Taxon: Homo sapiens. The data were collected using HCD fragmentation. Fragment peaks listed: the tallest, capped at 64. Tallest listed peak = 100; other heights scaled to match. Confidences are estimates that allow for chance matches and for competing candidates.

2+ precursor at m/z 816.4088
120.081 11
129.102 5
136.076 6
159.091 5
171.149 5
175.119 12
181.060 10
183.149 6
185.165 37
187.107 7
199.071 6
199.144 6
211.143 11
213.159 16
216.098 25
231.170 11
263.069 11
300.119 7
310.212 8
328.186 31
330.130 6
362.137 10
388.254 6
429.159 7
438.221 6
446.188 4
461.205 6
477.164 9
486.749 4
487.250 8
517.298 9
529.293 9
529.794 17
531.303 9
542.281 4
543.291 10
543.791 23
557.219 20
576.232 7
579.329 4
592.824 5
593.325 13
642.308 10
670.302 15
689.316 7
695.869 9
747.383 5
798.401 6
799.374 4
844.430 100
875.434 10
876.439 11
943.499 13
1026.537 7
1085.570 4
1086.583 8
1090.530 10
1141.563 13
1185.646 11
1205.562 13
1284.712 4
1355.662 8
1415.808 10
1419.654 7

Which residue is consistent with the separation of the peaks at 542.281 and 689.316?
The step is 147.035; methionine (M) with oxidation has residue mass 147.035 and matches it.

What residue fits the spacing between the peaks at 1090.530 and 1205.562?
Measured gap 115.032 versus residue mass 115.027: a match to aspartate (D).

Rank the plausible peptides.
VIDVDM[Oxidation]VPSEGLWR
Reliability: high
Competing matches: -

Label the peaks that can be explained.
| m/z | ion |
|---|---|
| 159.091 | Imm-W |
| 175.119 | y1 |
| 185.165 | a2 |
| 213.159 | b2 |
| 328.186 | b3 |
| 330.130 | int. DVD |
| 362.137 | int. VDM[Oxidation] |
| 461.205 | int. VDM[Oxidation]V |
| 477.164 | int. DVDM[Oxidation] |
| 531.303 | y4 |
| 542.281 | b5 |
| 689.316 | b6 |
| 747.383 | y6 |
| 844.430 | y7 |
| 943.499 | y8 |
| 1026.537 | y9-CH4SO |
| 1090.530 | y9 |
| 1141.563 | y10-CH4SO |
| 1205.562 | y10 |
| 1355.662 | y12-CH4SO |
| 1419.654 | y12 |

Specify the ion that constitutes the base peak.
m/z 844.430 is labelled y7, which refers to the last 7 residues (PSEGLWR), charge 1+.

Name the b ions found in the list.
b2, b3, b5 and b6.